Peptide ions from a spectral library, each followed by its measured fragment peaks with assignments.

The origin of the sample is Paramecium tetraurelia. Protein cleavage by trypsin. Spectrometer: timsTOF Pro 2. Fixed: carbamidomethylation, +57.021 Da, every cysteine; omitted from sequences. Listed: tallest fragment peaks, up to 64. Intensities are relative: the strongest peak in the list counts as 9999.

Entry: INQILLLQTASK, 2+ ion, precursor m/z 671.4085
93.559 794
101.071 1131 immonium Q
101.202 904
113.772 1008
136.075 1493
139.073 899
167.510 978
193.095 947
199.179 1344
201.086 881
211.107 1063 b(2)-NH3
219.375 919
228.133 1672 b(2)
241.518 948
243.108 1654 NQ internal
285.105 1108
329.428 1162
356.191 6035 b(3)
378.813 1188
381.158 947
385.996 1017
420.226 1008
424.257 1076
469.270 1262 b(4)
472.727 1017
534.287 1474 y(5)
647.366 1949 y(6)
760.452 2463 y(7)
873.539 9999 y(8)
874.530 2820
986.617 3701 y(9)
1047.560 2113
Conf.: confident